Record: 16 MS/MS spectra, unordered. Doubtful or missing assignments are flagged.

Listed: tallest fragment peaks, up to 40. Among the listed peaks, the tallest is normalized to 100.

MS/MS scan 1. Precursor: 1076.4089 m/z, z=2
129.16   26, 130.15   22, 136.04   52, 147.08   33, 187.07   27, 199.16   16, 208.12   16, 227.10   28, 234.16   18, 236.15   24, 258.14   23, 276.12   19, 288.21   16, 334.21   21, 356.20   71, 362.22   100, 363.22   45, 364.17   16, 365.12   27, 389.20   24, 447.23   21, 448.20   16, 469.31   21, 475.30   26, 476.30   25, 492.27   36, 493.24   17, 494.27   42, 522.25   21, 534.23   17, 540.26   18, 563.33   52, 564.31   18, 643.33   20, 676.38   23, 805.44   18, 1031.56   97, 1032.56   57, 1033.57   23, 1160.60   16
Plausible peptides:
#1 GES[+79.9663]SASS[+79.9663]PEEPEEIACLEK, 0.30
#2 GESSAS[+79.9663]S[+79.9663]PEEPEEIACLEK, 0.25
#3 GESS[+79.9663]ASS[+79.9663]PEEPEEIACLEK, 0.20
#4 GES[+79.9663]S[+79.9663]ASSPEEPEEIACLEK, 0.10
Too few site-determining ions to place the modification firmly.
Peak labels (top candidate): y_9 = 1031.56 | y_9 13C = 1032.56 | y_5 = 563.33 | b_5-H2O = 494.27 | y_4 = 492.27 | y_1 = 147.08 | b_2 = 187.07 | y_1-H2O = 129.16 | y_4-NH3 = 475.30 | y_3 = 389.20 | y_2-H2O = 258.14 | y_6 = 676.38 | y_2 = 276.12 | y_5 13C = 564.31 | y_7 = 805.44 | y_10 = 1160.60

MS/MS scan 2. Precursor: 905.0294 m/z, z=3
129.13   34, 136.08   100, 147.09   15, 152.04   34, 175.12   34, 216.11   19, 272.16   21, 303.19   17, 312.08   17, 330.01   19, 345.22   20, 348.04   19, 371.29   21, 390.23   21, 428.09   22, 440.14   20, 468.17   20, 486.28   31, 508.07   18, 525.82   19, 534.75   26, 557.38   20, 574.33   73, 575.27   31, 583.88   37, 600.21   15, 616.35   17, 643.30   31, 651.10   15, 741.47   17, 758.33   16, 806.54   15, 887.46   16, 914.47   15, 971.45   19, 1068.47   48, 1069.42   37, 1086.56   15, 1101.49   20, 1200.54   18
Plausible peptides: unassigned

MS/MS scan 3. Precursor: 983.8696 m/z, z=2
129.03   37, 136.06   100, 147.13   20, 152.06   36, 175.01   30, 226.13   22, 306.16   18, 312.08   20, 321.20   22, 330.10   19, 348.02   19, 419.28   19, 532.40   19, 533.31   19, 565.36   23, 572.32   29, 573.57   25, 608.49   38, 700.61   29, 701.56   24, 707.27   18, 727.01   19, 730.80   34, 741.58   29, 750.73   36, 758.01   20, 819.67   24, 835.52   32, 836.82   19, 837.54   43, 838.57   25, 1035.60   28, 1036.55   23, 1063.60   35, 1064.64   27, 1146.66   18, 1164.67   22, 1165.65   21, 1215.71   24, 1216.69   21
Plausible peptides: no confident match

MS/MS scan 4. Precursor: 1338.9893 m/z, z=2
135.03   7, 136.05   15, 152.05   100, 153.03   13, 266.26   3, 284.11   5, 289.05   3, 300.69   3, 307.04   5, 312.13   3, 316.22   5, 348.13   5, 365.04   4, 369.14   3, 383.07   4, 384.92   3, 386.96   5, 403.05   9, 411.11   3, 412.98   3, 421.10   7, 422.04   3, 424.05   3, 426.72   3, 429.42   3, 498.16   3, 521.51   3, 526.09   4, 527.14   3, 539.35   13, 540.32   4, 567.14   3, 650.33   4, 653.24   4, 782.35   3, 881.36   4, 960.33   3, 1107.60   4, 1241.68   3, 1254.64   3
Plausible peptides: no peptide assigned

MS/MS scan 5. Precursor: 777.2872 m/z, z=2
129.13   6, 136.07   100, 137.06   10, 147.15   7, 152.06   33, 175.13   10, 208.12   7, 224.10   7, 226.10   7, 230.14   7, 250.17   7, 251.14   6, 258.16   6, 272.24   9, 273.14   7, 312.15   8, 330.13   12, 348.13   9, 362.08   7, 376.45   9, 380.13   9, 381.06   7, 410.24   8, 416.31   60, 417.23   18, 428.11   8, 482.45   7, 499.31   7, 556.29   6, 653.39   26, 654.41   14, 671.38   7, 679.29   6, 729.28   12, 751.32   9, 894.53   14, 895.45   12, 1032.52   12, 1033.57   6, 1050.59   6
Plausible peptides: unassigned

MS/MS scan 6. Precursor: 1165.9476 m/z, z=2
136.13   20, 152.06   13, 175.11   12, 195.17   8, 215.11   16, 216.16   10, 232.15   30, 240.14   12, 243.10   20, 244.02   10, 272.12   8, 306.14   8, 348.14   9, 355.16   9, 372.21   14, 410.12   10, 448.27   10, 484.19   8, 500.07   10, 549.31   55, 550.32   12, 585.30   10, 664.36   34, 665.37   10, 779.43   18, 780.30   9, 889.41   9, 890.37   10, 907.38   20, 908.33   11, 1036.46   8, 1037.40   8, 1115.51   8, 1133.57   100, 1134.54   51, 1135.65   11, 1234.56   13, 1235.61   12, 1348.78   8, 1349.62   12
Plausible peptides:
#1 LEEQDS[+79.9663]GGSNTPEQDDTSEGR, 0.50
#2 LEEQDSGGS[+79.9663]NTPEQDDTSEGR, 0.40
#3 LEEQDSGGSNT[+79.9663]PEQDDTSEGR, 0.10
Too few site-determining ions to place the modification firmly.
Peak labels (top candidate): y_10 = 1133.57 | y_5 = 549.31 | y_10 13C = 1134.54 | y_6 = 664.36 | y_2 = 232.15 | b_2 = 243.10 | y_8 = 907.38 | y_7 = 779.43 | a_2 or y_2-NH3 = 215.11 | b_3 = 372.21 | y_11 = 1234.56 | y_1 = 175.11 | y_5 13C = 550.32 | y_11 13C = 1235.61 | y_8 13C = 908.33 | y_4 = 448.27 | y_8-NH3 = 890.37 | y_6 13C = 665.37 | y_7 13C = 780.30 | b_3-NH3 = 355.16 | y_8-H2O = 889.41 | y_10-H2O = 1115.51 | y_12 = 1348.78 | y_9 = 1036.46

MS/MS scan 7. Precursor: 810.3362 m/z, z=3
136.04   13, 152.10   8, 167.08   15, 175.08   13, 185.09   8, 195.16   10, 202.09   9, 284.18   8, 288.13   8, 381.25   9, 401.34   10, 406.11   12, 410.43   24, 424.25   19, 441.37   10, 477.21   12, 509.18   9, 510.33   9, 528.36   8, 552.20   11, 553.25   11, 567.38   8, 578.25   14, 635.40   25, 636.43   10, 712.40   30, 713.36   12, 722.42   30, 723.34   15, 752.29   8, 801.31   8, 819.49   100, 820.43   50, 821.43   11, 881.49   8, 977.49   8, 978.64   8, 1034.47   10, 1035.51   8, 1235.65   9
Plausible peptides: none found

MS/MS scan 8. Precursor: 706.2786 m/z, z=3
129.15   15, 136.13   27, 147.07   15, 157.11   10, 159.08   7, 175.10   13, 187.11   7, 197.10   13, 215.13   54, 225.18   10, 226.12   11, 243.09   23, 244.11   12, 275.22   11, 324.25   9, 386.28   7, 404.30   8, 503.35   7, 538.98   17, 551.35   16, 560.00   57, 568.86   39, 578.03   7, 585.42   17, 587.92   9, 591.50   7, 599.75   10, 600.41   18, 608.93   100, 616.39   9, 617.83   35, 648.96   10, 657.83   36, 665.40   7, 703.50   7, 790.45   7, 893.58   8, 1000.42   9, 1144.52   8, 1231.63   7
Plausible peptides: none found

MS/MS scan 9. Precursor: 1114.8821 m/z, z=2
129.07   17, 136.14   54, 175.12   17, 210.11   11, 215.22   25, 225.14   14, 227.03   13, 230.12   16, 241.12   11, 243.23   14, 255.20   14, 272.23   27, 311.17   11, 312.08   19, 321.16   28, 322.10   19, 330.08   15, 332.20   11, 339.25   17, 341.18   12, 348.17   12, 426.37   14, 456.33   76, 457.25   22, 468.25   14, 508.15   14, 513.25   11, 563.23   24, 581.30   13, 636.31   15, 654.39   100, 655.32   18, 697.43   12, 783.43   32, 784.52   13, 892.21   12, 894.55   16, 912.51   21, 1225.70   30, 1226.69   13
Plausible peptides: not identified

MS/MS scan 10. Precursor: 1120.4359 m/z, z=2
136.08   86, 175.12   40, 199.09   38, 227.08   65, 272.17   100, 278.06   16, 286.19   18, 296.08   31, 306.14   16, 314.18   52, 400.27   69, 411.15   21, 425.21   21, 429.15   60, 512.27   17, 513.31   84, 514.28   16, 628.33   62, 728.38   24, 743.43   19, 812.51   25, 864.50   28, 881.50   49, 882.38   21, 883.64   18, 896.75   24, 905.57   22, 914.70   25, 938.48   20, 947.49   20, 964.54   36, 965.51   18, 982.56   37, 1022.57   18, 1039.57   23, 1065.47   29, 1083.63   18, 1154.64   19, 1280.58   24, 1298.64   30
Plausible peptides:
#1 ESPESDTGSATTS[+79.9663]S[+79.9663]DDIKPR, 0.10
#2 ESPESDTGSAT[+79.9663]TSS[+79.9663]DDIKPR, 0.10
#3 ESPESDTGS[+79.9663]ATTSS[+79.9663]DDIKPR, 0.10
#4 ESPES[+79.9663]DTGSATTSS[+79.9663]DDIKPR, 0.05
Too few site-determining ions to place the modification firmly.
Peak labels (top candidate): y_2 = 272.17 | y_4 = 513.31 | y_3 = 400.27 | y_5 = 628.33 | b_3 = 314.18 | y_1 = 175.12 | b_2-H2O = 199.09 | b_3-H2O = 296.08 | y_7-H3PO4 = 812.51 | b_7-H2O = 728.38 | b_4-H2O = 425.21 | y_6 = 743.43 | a_3 = 286.19 | b_5-H2O = 512.27 | y_4 13C = 514.28

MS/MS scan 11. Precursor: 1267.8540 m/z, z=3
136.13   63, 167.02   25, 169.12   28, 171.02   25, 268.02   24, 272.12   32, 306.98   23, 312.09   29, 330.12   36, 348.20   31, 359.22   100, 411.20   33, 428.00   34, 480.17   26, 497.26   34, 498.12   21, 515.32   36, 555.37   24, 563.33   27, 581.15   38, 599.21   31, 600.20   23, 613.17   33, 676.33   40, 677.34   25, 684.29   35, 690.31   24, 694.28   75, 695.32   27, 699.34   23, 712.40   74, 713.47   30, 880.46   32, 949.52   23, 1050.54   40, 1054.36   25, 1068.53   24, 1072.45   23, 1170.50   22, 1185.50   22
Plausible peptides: none found

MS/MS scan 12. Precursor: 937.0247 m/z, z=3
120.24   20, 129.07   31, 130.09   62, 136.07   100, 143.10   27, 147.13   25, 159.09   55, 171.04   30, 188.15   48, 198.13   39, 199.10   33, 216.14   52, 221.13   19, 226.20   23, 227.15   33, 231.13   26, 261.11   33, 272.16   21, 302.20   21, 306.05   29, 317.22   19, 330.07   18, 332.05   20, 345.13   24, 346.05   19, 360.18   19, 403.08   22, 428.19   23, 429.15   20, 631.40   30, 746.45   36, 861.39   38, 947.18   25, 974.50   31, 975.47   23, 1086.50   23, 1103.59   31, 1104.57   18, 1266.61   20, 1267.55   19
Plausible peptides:
#1 NTFTAWS[+79.9663]EEDS[+79.9663]DYEIDDRDVNK, 0.55
#2 NTFT[+79.9663]AWSEEDS[+79.9663]DYEIDDRDVNK, 0.15
#3 NTFT[+79.9663]AWS[+79.9663]EEDSDYEIDDRDVNK, 0.15
Too few site-determining ions to place the modification firmly.
Peak labels (top candidate): immonium Y = 136.07 | y_1-NH3 = 130.09 | immonium W = 159.09 | b_2 = 216.14 | a_2 = 188.15 | b_2-H2O = 198.13 | y_7 = 861.39 | y_6 = 746.45 | y_2 = 261.11 | y_1-H2O = 129.07 | y_8 = 974.50 | y_9 = 1103.59 | y_5 = 631.40 | y_1 = 147.13 | b_3-H2O = 345.13 | y_8 13C = 975.47 | y_9-NH3 = 1086.50 | y_10 = 1266.61 | immonium F = 120.24 | y_10 13C = 1267.55 | y_3 = 360.18 | y_9 13C = 1104.57

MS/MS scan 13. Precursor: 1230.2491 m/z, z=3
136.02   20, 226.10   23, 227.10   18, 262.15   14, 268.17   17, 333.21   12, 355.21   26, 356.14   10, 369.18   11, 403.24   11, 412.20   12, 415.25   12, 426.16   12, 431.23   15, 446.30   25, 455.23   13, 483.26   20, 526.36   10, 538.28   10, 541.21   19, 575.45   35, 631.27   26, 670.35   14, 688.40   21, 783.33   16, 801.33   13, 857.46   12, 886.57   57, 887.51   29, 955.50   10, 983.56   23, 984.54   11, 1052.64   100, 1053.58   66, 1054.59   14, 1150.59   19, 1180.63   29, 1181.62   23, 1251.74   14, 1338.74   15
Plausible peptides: unidentified

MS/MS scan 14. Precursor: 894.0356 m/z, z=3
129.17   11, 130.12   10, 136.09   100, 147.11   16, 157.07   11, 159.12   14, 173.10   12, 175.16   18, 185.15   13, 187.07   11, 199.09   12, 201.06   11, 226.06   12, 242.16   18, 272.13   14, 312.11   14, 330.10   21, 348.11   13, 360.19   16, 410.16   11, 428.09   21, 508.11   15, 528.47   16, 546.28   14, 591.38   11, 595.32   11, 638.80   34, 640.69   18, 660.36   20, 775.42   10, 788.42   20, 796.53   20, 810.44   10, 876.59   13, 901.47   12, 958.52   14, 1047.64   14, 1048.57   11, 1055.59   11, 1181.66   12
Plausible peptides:
#1 LQSTEFS[+79.9663]PSGSEAGS[+79.9663]PGLQNGEGQR, 0.50
#2 LQS[+79.9663]TEFSPSGSEAGS[+79.9663]PGLQNGEGQR, 0.15
#3 LQST[+79.9663]EFSPSGSEAGS[+79.9663]PGLQNGEGQR, 0.10
#4 LQSTEFSPS[+79.9663]GSEAGS[+79.9663]PGLQNGEGQR, 0.05
Too few site-determining ions to place the modification firmly.
Peak labels (top candidate): y_7 = 788.42 | y_6 = 660.36 | b_2 = 242.16 | y_1 = 175.16 | y_12 2+ = 640.69 | y_10 2+ = 528.47 | y_3 = 360.19 | b_3-NH3 = 312.11 | b_21-H3PO4 2+ = 1047.64 | y_9 = 958.52 | y_5 = 546.28 | y_8 = 901.47 | y_12-H3PO4 2+ = 591.38 | y_1-H2O = 157.07 | y_10 = 1055.59 | b_7-H3PO4 = 775.42

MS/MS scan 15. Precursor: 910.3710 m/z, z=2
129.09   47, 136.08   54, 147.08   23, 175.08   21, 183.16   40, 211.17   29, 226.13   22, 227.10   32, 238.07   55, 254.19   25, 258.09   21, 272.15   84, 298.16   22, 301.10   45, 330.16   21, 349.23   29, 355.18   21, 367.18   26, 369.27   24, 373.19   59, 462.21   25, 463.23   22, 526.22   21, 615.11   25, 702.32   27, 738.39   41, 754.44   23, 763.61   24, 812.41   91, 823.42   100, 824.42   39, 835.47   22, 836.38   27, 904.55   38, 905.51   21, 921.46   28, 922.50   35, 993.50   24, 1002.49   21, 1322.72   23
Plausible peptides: none found

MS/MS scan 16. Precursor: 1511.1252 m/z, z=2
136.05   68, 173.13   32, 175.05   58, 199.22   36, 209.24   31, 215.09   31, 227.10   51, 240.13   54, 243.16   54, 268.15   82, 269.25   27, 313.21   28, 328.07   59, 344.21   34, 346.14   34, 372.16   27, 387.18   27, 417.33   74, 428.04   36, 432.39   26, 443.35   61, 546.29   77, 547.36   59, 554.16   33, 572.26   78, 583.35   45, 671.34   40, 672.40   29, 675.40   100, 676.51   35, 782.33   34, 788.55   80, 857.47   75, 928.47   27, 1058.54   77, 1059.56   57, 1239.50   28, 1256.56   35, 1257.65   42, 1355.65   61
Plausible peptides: unidentified

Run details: Sample: Mus musculus. The mass spectrometer was Orbitrap Fusion Lumos. Fragment tolerance: 0.5 m/z.